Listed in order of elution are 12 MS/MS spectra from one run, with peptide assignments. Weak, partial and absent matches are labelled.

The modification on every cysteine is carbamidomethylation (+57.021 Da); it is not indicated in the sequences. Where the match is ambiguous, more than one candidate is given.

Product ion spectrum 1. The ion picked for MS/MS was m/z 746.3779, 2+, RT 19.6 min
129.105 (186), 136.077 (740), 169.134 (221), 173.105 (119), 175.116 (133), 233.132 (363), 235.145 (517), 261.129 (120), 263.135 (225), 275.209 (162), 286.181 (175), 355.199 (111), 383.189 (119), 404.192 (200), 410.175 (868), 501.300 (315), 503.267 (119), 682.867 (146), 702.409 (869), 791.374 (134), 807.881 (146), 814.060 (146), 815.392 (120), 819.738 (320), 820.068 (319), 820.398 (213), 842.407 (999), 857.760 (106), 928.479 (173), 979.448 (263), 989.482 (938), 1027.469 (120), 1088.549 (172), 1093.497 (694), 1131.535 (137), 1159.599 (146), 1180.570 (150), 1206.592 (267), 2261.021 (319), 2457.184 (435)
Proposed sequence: FGGAAVFPNQEQAR - fairly confident
Cleavages seen: 6 of 13 | Protein: Thymidine phosphorylase (TYMP, P19971) | Location: 236-249
Explained peaks:
175.116 y1 +R
842.407 y7
1088.549 y9 +VF
1159.599 y10 +A
404.192 b5
503.267 b6 +V
989.482 b10

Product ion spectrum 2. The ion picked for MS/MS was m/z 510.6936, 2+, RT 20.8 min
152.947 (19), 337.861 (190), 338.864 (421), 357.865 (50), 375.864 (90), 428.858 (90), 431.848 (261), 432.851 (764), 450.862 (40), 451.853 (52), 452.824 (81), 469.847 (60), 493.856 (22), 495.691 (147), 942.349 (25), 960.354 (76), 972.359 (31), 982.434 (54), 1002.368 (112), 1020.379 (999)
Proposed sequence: unassigned

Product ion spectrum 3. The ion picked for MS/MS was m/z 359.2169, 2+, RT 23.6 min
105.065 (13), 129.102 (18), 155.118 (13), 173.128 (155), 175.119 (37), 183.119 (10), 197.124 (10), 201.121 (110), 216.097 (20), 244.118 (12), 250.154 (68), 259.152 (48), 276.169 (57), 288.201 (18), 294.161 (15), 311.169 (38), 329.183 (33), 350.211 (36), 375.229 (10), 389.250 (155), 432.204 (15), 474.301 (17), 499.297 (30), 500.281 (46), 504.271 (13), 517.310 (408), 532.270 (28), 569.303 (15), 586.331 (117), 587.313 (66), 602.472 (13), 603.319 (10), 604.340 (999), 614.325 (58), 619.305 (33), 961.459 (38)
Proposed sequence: LSGATIR - fairly confident
Cleavages seen: 5 of 6
Explained peaks:
175.119 y1 +R
288.201 y2 +I
389.250 y3 +T
517.310 y5 +GA
604.340 y6 +S
201.121 b2 +LS
329.183 b4 +GA
499.297 y5-H2O
500.281 y5-NH3
250.154 y5-H2O^2+
586.331 y6-H2O
587.313 y6-NH3
294.161 y6-NH3^2+
311.169 b4-H2O
173.128 a2
350.211 p-H2O^2+
216.097 int. SGA

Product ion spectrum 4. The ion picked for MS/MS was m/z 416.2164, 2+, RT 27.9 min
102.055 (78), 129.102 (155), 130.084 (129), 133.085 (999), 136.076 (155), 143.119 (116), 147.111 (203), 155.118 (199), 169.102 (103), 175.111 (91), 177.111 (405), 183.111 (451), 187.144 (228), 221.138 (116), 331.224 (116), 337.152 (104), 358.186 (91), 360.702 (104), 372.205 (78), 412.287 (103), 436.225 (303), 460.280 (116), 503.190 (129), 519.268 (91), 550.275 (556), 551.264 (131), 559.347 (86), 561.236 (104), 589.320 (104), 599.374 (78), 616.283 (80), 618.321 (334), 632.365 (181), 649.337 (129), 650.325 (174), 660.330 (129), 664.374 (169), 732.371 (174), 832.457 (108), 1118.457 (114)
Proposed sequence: unassigned

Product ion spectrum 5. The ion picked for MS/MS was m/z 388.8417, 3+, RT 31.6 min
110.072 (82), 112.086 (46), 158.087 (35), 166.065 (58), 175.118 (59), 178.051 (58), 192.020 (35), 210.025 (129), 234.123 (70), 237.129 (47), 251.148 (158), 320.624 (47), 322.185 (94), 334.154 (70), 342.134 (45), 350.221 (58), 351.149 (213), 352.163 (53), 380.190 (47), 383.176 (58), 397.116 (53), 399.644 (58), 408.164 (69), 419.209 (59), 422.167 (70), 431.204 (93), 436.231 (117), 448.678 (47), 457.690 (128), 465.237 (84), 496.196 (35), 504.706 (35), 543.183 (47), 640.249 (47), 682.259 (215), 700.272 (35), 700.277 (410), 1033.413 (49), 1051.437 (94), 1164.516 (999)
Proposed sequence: HLSNEDM[Oxidation]FR - tentative
Explained peaks:
175.118 y1 +R
322.185 y2 +F
251.148 b2 +HL
422.167 b7^2+
448.678 y7-H2O^2+
110.072 Imm-H
112.086 Imm-R-NH3

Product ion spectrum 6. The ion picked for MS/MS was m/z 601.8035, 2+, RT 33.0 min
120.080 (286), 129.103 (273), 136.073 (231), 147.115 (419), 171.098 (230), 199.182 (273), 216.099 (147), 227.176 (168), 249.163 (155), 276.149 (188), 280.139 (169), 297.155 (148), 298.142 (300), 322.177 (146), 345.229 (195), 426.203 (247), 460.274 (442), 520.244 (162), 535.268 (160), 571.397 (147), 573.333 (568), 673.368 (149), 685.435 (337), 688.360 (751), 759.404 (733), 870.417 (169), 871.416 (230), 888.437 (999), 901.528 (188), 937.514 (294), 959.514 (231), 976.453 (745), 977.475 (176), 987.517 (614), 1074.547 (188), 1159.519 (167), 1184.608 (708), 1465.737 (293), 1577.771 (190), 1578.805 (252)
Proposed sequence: QSLDAALEEAR - leaning
Explained peaks:
688.360 y6
759.404 y7 +A
987.517 y9 +LD
1074.547 y10 +S
216.099 b2 +QS
426.203 b4-H2O

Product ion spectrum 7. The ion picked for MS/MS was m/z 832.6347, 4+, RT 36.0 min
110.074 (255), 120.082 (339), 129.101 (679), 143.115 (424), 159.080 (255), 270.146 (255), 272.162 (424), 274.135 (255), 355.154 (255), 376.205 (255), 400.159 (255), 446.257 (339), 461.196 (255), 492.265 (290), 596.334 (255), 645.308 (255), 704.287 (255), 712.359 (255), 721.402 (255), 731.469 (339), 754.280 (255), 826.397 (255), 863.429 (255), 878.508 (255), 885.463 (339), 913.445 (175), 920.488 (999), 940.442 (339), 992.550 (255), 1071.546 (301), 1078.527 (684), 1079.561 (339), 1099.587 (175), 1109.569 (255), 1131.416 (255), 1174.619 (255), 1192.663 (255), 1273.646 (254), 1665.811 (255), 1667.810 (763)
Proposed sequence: unidentified

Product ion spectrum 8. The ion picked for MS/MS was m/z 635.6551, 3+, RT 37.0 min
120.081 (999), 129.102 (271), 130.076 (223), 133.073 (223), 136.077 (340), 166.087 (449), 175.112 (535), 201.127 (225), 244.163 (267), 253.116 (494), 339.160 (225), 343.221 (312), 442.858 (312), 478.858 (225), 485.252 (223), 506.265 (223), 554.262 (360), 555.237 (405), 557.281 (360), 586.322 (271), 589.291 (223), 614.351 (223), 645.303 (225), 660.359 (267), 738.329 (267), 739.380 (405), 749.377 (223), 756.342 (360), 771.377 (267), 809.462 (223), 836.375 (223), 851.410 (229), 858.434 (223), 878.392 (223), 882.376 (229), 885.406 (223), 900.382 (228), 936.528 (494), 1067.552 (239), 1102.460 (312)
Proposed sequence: not identified

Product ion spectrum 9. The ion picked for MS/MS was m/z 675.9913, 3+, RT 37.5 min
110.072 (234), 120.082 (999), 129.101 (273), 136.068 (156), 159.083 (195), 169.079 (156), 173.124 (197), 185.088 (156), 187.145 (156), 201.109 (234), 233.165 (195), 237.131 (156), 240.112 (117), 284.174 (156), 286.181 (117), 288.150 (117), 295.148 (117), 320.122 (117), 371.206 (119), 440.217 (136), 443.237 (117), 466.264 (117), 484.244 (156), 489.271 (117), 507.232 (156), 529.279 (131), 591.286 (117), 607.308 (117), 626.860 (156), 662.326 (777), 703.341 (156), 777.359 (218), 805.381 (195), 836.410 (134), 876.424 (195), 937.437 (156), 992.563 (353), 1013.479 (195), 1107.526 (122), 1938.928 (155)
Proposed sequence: SSPLLAEMSPHSDVGNQTR - doubtful
Explained peaks:
288.150 y5^2+
876.424 y8 +SDV
507.232 y9^2+ +H
1938.928 y18
1013.479 b10
110.072 Imm-H

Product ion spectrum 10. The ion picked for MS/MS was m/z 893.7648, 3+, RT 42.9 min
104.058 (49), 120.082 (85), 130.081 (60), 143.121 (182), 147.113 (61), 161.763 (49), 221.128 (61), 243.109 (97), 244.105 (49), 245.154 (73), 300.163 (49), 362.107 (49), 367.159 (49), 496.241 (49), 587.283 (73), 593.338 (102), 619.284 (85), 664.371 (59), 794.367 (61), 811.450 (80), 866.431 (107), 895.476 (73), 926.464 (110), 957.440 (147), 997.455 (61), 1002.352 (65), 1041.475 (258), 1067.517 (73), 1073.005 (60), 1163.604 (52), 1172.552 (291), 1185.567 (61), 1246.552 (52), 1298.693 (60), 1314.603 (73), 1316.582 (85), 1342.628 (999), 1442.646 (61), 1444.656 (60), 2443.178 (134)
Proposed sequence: no reliable match

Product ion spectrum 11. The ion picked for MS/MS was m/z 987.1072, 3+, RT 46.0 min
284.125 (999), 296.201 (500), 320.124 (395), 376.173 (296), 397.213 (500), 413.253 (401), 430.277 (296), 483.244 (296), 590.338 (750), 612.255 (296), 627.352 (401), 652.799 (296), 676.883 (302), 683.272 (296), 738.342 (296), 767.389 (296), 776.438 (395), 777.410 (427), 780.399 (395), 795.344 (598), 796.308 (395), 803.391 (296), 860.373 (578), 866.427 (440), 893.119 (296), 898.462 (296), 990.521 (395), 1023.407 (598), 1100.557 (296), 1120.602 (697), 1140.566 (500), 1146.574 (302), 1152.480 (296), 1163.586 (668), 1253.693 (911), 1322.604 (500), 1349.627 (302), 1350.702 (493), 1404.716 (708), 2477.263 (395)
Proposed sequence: no reliable match

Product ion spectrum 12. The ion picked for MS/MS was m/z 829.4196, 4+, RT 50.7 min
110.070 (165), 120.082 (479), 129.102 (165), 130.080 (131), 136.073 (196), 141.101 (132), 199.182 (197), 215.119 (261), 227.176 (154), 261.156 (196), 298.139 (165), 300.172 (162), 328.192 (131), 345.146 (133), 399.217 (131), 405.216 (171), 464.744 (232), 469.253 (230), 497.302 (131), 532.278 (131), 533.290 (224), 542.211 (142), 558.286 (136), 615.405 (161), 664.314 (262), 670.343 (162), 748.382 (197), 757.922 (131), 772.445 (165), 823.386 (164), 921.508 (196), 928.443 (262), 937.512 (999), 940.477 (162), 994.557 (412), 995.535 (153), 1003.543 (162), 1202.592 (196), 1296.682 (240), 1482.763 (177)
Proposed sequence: no reliable match

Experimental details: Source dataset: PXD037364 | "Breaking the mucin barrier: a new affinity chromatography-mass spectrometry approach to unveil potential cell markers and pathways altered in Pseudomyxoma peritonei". Species listed for the study: Homo sapiens and Trypanosoma cruzi cruzi. The study develops an affinity chromatography protocol to deplete glycoproteins, albumin and immunoglobulins from mucinous pseudomyxoma peritonei tumours so that their proteome can be measured. Soft and hard mucin samples from low- and high-grade tumours were compared with control appendix and normal colon tissue by SWATH label-free quantification. The peptides come from proteins digested with trypsin. The instrument in this experiment was TripleTOF 6600.